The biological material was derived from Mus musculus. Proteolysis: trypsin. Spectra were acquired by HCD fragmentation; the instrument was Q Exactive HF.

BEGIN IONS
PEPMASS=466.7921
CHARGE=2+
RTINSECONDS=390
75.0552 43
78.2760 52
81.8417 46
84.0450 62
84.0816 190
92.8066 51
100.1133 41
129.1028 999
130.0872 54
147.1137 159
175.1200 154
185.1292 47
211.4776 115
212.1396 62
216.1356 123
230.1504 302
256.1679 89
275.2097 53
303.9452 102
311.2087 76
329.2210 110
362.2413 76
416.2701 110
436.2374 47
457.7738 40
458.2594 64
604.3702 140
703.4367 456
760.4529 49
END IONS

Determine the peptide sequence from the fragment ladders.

Precursor m/z 466.7921 at 2+ works out to 931.570 Da neutral mass.

y series, reading in from the C-terminus, initial value water plus a proton (19.018):
y1 147.1137: +128.0959 = K
y2 275.2097: +128.0960 = K
y3 362.2413: +87.0316 = S
y5 604.3702: +242.1289 = a gap that fits E + L/I, or K + N (order open)
y6 703.4367: +99.0665 = V
Remaining mass between the last y ion and MH+: 229.14 = a gap that fits K + T (order open)

The b series is read from the N-terminus and starts from a proton (1.007):
b2 230.1504: +229.1431 = a gap that fits K + T (order open)
b3 329.2210: +99.0706 = V
b4 458.2594: +129.0384 = E

Between the cleavages of b 458.2594 and y 362.2413, by the precursor mass: 113.08 = L/I

So far the sequence reads {229.1431}VELSKK, with masses in place of the unread parts. Leu and Ile weigh the same, so both are written L.

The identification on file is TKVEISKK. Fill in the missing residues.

The gap of 229.1431 is TK, calculated 229.143.
Whole peptide: calculated 931.570 Da, measured 931.570.

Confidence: 0.99
Ions assigned: 147.1137 is y_1, 275.2097 is y_2, 362.2413 is y_3, 604.3702 is y_5, 703.4367 is y_6, 416.2701 is y_7++, 230.1504 is b_2, 329.2210 is b_3, 458.2594 is b_4, 129.1028 is y_1-H2O, 130.0872 is y_1-NH3, 212.1396 is b_2-H2O, 311.2087 is b_3-H2O, 216.1356 is int SK, 84.0450 is Imm-E-H2O, 84.0816 is Imm-K-NH3